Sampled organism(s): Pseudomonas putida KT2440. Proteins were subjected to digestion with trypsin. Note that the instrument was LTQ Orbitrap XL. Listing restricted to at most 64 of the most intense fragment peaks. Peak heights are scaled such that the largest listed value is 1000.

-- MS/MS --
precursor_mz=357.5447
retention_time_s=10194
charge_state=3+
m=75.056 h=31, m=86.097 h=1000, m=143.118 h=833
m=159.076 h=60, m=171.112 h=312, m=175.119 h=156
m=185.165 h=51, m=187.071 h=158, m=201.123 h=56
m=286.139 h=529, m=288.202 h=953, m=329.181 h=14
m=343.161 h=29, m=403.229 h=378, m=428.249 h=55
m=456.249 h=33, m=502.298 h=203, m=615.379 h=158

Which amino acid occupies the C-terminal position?
That is arginine (R).

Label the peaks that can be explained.
86.097 -> Imm-L/I, 143.118 -> a2, 159.076 -> int(DA-28), 171.112 -> b2, 175.119 -> y1, 187.071 -> int(DA), 286.139 -> b3, 288.202 -> y2, 403.229 -> y3, 428.249 -> a5, 456.249 -> b5, 502.298 -> y4, 615.379 -> y5

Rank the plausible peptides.
GIDAVLVDIR (prob. 99%)

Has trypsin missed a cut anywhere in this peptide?
No missed cleavages.

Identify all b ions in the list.
b2, b3 and b5.

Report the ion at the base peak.
At m/z 86.097 the ion is Imm-L/I, which denotes the immonium ion of leucine or isoleucine.